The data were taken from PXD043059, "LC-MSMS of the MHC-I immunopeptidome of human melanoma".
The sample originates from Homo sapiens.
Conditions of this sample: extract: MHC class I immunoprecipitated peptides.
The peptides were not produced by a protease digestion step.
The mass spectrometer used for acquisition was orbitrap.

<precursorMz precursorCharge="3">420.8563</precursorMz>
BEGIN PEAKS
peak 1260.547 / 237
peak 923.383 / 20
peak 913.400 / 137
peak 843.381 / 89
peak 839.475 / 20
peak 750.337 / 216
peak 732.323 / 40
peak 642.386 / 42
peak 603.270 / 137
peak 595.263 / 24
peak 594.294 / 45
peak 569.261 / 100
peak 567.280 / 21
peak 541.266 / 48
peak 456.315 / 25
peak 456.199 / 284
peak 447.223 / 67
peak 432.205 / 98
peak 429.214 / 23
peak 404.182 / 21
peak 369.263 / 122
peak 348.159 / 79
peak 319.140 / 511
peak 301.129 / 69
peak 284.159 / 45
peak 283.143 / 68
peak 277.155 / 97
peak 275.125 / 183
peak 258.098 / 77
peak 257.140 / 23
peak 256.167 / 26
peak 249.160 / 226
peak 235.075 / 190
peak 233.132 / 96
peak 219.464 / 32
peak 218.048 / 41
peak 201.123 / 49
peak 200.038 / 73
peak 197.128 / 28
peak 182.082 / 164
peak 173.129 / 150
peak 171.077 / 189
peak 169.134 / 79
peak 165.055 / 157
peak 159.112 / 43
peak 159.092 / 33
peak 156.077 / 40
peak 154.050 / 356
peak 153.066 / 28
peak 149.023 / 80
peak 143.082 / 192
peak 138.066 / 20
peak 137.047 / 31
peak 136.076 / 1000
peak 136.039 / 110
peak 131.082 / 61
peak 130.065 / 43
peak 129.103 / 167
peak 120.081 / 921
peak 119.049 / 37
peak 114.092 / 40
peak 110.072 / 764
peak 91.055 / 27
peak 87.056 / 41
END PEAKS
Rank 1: SM[Oxidation]IYFFHHY
Estimated confidence: 0.99
PTMs: oxidation on M2
Calculated monoisotopic mass: 1259.5434 Da
Bond coverage: 7 of 8
Protein: Membralin (TMEM259, Q4ZIN3)
Residues: 441-449
Neutral mass: 1259.547 Da
Annotated peaks: 136.076: Imm-Y, 120.081: Imm-F, 110.072: Imm-H, 319.140: y2, 456.199: y3, 1260.547: prec, 249.160: internal IY-CO, 750.337: y5, 235.075: b2, 171.077: b2-CH4SO, 275.125: internal HH, 182.082: y1, 913.400: y6, 603.270: y4, 569.261: internal FFHH, 432.205: internal FFH, 277.155: internal IY, 348.159: b3, 301.129: y2-H2O, 447.223: b4-CH4SO, 284.159: b3-CH4SO, 594.294: b5-CH4SO, 595.263: internal YFFH